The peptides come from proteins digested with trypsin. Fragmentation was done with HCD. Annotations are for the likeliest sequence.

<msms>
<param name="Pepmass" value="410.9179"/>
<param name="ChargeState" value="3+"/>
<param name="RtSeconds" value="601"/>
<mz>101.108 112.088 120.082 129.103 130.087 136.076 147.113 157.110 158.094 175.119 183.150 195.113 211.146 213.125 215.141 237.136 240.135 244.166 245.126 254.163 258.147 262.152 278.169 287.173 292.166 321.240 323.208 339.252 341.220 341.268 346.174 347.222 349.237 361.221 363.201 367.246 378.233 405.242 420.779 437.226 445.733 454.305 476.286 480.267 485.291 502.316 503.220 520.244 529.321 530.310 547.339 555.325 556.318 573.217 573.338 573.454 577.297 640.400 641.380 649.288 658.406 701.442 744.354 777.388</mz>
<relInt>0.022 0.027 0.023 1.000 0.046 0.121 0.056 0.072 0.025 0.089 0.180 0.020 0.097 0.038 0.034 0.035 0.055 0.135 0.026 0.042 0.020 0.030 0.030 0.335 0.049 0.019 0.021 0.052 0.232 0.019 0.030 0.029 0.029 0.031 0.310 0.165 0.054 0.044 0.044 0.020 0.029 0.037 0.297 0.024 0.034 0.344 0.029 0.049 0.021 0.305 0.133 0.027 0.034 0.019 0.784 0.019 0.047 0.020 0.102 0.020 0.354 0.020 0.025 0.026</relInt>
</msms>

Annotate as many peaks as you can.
{"immonium K": 101.108, "immonium R-NH3": 112.088, "immonium Y": 136.076, "y1-H2O": 157.110, "y1-NH3": 158.094, "y1": 175.119, "internal PI-CO": 183.150, "internal PI": 211.146, "internal LT": 215.141, "b2-NH3": 237.136, "y2-NH3": 245.126, "b2": 254.163, "y2": 262.152, "y5-H2O 2+": 278.169, "y5 2+": 287.173, "internal YK": 292.166, "a3": 339.252, "y3-NH3": 346.174, "b3-H2O": 349.237, "y3": 363.201, "b3": 367.246, "b6 2+": 378.233, "parent-NH3 3+": 405.242, "y4": 476.286, "a4": 502.316, "b4": 530.310, "y5-H2O": 555.325, "y5": 573.338, "b5-H2O": 640.400, "b5-NH3": 641.380, "b5": 658.406}

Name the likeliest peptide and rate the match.
RPIYKPLTSR
Probability: 99%
Competing matches: nothing close
Further peaks fit a co-eluting peptide: KEFDEKLPPK, 3+, precursor 410.90. Ions: y1 147.113, y2 244.166, b2 258.147, y3 341.220, y4 454.305, b4 520.244, b5 649.288